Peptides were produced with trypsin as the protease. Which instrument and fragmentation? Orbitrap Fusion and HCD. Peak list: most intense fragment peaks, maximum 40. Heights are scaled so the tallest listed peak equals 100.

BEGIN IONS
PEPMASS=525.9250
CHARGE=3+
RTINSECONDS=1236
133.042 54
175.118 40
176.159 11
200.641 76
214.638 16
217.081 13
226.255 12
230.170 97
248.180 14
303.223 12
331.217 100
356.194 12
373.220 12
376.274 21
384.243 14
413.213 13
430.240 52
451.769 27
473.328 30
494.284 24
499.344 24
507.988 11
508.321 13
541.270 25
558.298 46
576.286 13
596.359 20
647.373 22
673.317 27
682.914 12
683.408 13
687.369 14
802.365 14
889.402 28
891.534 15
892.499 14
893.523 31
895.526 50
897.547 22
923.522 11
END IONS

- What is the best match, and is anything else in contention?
  [TMT6plex]-TPVC[Carbamidomethyl]SEDQGPTR
Confidence: secure

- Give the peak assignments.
  y1 175.118, y3 373.220, y4 430.240, y5 558.298, y7 802.365, y8 889.402, b1 331.217, b4 687.369, y3-NH3 356.194, y4-NH3 413.213, y5-NH3 541.270, a1 303.223, a3 499.344, immonium C(cam) 133.042, intact tag 230.170

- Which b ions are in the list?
  b1 and b4.

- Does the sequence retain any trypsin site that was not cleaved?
  None.

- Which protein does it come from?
  TBC1 domain family member 2B (TBC1D2B, Q9UPU7), residues 551 to 562.